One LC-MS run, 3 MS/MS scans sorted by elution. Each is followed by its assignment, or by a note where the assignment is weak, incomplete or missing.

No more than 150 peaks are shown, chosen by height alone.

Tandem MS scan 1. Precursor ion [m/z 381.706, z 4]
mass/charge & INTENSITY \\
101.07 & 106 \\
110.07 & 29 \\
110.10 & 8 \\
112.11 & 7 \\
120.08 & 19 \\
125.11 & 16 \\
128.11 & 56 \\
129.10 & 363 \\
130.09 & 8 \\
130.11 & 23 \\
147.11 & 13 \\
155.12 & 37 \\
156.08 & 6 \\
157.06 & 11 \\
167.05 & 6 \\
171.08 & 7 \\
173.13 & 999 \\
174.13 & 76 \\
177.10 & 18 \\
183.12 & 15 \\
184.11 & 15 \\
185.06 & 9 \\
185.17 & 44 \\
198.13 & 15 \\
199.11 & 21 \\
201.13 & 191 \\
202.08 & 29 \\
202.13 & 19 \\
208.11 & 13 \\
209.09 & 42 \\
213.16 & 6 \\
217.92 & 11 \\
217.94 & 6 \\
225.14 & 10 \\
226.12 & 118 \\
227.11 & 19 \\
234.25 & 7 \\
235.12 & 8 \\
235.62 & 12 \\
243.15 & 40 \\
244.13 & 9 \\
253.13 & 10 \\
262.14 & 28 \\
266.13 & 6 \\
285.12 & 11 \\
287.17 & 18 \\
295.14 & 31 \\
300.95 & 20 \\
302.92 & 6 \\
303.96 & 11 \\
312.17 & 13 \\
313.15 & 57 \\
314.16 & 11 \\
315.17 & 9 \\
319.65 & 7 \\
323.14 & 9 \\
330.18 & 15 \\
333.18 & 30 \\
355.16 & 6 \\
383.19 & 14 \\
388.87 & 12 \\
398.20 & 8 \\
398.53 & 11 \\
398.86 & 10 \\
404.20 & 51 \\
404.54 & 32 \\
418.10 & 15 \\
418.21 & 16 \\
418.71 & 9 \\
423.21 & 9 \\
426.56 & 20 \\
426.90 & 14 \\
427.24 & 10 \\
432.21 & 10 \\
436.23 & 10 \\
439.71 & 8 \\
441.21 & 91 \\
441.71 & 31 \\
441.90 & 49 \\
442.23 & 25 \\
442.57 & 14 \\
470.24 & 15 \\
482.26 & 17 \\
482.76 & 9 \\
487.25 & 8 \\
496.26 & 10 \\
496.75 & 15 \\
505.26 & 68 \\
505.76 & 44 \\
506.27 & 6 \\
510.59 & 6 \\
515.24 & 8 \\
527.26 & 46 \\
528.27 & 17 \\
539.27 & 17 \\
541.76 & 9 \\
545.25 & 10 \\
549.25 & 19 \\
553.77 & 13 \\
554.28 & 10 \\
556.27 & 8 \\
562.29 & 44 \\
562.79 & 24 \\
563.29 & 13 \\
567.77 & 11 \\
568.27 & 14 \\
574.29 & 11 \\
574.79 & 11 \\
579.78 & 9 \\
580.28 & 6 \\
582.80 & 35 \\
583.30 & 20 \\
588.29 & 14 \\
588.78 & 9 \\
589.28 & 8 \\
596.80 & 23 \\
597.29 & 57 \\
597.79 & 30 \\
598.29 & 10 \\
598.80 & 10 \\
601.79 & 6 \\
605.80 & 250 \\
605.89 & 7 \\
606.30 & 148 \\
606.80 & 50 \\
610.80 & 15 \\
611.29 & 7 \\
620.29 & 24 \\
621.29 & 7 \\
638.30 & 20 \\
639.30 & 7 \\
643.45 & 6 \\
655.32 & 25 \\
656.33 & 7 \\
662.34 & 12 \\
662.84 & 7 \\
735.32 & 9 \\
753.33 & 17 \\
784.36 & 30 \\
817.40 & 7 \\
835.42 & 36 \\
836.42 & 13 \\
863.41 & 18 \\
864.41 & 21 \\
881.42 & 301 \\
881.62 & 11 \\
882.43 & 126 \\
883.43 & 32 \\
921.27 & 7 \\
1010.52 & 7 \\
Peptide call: TVLSNKPEQGHAS[+27.9949]K
Estimated confidence: 0.90
Identified fragments:
  101.07 Imm-Q
  110.07 Imm-H
  129.10 y1-H2O
  130.09 y1-NH3
  130.11 y1-H2O+i
  147.11 y1
  173.13 a2
  174.13 a2+i
  183.12 b2-H2O
  185.17 internal-VL-CO
  199.11 internal-PE-CO
  201.13 b2
  202.08 internal-SN
  202.13 b2+i
  209.09 internal-PE-H2O
  213.16 internal-VL
  227.11 internal-PE
  235.62 y4²⁺
  243.15 internal-NK
  244.13 y2-H2O
  262.14 y2
  266.13 internal-GHA
  312.17 internal-SNK-H2O
  315.17 y3-H2O
  319.65 y6-NH3²⁺
  330.18 internal-SNK
  333.18 y3
  404.20 y11³⁺
  404.54 y11³⁺+i
  427.24 internal-SNKP
  432.21 y8-H2O²⁺
  441.21 y8²⁺
  441.71 y8²⁺+i
  441.90 y12³⁺
  442.23 y12³⁺+i
  442.57 y12³⁺+2i
  470.24 y4
  496.26 y9-H2O²⁺
  496.75 y9-NH3²⁺
  505.26 y9²⁺
  505.76 y9²⁺+i
  506.27 y9²⁺+2i
  527.26 y5
  528.27 y5+i
  549.25 internal-PEQGH
  553.77 y10-NH3²⁺
  554.28 y10-NH3²⁺+i
  562.29 y10²⁺
  562.79 y10²⁺+i
  563.29 y10²⁺+2i
  596.80 y11-H2O²⁺
  597.29 y11-NH3²⁺
  597.79 y11-NH3²⁺+i
  598.29 y11-NH3²⁺+2i
  598.80 y11-NH3²⁺+3i
  605.80 y11²⁺
  606.30 y11²⁺+i
  606.80 y11²⁺+2i
  620.29 internal-PEQGHA
  621.29 internal-PEQGHA+i
  638.30 y6-NH3
  639.30 y6-NH3+i
  655.32 y6
  656.33 y6+i
  662.34 y12²⁺
  662.84 y12²⁺+i
  784.36 y7
  863.41 y8-H2O
  881.42 y8
  882.43 y8+i
  883.43 y8+2i

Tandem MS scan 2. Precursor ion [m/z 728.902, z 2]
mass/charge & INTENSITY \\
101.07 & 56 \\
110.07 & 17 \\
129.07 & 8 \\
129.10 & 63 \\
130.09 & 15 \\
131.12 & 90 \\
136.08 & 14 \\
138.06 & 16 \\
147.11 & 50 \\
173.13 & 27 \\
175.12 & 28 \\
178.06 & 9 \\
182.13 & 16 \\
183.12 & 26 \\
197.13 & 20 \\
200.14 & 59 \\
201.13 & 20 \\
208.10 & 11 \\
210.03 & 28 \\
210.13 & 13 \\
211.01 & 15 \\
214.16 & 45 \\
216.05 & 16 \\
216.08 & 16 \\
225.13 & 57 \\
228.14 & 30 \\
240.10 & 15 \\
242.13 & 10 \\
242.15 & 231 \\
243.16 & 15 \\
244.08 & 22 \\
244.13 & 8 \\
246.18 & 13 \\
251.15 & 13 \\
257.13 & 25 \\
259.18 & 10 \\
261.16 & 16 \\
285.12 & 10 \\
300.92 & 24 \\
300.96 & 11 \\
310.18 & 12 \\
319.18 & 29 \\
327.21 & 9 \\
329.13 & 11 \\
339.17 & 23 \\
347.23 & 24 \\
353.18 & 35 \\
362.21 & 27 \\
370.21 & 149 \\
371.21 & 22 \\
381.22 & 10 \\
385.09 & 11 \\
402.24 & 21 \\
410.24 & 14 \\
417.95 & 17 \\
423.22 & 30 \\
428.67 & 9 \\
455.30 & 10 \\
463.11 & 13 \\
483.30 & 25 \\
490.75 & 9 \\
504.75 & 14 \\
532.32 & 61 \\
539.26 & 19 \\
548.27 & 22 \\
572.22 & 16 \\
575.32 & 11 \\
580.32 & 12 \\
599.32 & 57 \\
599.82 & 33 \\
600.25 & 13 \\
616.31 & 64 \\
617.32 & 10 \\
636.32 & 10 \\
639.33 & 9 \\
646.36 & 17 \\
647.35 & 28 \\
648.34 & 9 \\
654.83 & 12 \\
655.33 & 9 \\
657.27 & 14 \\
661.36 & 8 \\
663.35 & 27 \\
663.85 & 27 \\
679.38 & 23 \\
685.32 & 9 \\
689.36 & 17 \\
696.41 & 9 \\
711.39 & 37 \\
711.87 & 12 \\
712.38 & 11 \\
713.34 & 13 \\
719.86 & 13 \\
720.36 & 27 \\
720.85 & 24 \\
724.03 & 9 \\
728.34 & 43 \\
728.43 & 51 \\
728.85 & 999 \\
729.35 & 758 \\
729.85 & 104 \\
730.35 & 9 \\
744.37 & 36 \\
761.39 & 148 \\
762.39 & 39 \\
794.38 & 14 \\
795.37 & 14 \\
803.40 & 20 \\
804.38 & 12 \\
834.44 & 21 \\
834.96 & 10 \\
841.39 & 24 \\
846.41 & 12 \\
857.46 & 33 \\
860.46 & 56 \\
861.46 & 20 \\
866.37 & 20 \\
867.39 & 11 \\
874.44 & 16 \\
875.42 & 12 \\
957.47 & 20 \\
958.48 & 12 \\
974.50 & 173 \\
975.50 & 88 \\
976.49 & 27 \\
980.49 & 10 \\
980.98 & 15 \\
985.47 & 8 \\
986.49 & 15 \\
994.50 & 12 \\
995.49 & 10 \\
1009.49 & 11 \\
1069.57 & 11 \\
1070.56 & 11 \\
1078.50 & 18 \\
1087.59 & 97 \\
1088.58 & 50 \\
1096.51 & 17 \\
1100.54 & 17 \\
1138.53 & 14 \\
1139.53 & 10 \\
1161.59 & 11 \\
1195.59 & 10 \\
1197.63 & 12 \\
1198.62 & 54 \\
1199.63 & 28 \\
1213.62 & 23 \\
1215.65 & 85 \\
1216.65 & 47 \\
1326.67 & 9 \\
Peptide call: LQQINVNN[+0.9840]GQTVK
Estimated confidence: 0.90
Next best: LQQINVN[+0.9840]NGQTVK 0.10
Identified fragments (best match):
  101.07 Imm-Q
  129.10 y1-H2O
  130.09 y1-NH3
  147.11 y1
  173.13 internal-TV-CO
  183.12 internal-TV-H2O
  200.14 internal-IN-CO
  201.13 internal-TV
  214.16 a2
  225.13 b2-NH3
  228.14 internal-IN
  242.15 b2
  243.16 b2+i
  246.18 y2
  257.13 internal-QQ
  327.21 internal-INV
  347.23 y3
  353.18 b3-NH3
  370.21 b3
  371.21 b3+i
  455.30 a4
  483.30 b4
  532.32 y5
  599.32 y11-H2O²⁺
  599.82 y11-H2O²⁺+i
  647.35 y6
  663.35 y12-H2O²⁺
  663.85 y12-H2O²⁺+i
  696.41 b6
  761.39 y7
  762.39 y7+i
  860.46 y8
  861.46 y8+i
  957.47 y9-NH3
  958.48 y9-NH3+i
  974.50 y9
  975.50 y9+i
  1070.56 y10-NH3
  1087.59 y10
  1197.63 y11-H2O
  1198.62 y11-NH3
  1199.63 y11-NH3+i
  1215.65 y11
  1216.65 y11+i

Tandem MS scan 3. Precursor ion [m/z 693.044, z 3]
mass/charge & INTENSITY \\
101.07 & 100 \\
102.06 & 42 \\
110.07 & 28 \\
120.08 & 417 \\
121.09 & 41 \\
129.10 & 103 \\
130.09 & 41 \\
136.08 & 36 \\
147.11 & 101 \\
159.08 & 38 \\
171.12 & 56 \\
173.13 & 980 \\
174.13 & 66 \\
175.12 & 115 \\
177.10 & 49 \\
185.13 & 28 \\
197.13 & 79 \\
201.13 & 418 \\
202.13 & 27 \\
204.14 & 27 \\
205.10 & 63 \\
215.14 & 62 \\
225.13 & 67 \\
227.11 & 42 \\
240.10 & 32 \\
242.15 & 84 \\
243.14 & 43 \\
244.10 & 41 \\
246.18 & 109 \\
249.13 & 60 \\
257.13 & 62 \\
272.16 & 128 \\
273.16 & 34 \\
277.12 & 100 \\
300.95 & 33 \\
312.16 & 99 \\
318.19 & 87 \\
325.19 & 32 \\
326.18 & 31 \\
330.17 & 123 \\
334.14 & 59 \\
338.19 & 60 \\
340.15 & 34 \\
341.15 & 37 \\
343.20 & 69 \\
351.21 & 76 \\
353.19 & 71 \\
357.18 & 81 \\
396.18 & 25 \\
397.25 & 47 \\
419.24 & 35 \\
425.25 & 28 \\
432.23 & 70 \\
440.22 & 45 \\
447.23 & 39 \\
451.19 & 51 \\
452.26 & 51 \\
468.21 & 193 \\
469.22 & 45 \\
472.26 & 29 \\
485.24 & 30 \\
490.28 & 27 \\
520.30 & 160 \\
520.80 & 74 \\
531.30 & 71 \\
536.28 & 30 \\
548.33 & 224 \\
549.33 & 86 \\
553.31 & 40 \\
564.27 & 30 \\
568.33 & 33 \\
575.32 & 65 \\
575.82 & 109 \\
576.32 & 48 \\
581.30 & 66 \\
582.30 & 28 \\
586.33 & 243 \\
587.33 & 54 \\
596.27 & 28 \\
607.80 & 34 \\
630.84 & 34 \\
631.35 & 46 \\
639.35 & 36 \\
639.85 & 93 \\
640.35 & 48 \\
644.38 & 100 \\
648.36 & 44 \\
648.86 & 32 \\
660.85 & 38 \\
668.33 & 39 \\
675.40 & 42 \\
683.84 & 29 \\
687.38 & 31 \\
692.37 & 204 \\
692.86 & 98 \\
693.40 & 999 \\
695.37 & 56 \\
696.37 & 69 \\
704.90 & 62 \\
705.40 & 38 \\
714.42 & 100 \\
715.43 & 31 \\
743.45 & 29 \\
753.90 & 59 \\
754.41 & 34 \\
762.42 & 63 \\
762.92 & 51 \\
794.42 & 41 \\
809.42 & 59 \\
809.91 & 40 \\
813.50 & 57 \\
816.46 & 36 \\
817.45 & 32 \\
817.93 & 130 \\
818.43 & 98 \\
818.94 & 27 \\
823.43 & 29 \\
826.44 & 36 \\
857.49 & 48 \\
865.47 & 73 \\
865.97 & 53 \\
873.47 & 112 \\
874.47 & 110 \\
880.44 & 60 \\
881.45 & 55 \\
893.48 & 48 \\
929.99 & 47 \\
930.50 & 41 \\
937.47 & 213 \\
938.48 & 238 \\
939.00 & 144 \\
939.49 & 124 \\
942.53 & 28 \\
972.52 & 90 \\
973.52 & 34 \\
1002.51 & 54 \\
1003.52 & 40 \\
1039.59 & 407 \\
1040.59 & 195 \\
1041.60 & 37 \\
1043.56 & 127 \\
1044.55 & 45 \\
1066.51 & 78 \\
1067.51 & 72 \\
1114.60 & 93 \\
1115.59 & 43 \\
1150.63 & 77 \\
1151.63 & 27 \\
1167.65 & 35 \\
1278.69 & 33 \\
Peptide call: no reliable match

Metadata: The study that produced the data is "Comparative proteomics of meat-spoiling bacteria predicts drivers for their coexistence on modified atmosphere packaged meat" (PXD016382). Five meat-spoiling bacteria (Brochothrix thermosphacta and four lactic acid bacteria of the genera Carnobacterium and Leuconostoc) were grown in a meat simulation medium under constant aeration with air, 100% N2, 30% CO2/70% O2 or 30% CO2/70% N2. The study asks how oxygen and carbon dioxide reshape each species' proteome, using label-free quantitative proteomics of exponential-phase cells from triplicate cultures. The sample: material: bacterial cells; medium: meat simulation medium; time: exponential growth phase. For digestion, trypsin was used. Fragmentation was carried out by HCD, with Q Exactive HF-X as the instrument.